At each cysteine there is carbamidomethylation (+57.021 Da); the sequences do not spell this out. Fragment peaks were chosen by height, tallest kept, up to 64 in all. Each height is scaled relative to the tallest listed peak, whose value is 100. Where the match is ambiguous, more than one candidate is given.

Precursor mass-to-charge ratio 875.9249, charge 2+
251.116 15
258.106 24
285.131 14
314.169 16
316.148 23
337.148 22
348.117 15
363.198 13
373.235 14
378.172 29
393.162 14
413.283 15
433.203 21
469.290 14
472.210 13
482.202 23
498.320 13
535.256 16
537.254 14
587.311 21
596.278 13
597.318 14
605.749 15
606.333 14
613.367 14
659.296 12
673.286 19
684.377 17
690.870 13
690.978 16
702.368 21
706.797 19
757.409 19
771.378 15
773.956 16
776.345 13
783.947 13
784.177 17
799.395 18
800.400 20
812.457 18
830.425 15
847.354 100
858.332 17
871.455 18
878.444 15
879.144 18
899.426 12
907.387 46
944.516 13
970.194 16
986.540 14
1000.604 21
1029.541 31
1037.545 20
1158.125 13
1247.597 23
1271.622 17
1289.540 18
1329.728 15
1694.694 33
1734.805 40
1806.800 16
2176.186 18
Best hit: QEFVDAYVDYIFNK, good, 90%
Monoisotopic mass: 1749.8250 Da
Precursor error: +5.8 ppm
Intensity explained: 8%
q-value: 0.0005
Protein's organism: Mus musculus
Fragment assignments:
mz,ion
258.106,b2
673.286,b6-17
684.377,y5
799.395,y6
1247.597,y10

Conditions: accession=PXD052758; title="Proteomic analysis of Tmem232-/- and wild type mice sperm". In terms of species, the sample is from Mus musculus. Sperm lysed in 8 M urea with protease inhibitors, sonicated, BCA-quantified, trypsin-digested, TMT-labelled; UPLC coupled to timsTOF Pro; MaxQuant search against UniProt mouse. Conditions of this sample: material: sperm from caudal epididymis; time: 8 weeks old; multiplexed genotypes: Tmem232 knockout and wild type. Digestion: trypsin. Run on timsTOF Pro. Where isotope peaks gave a fragment's charge, it was converted to its singly charged m/z.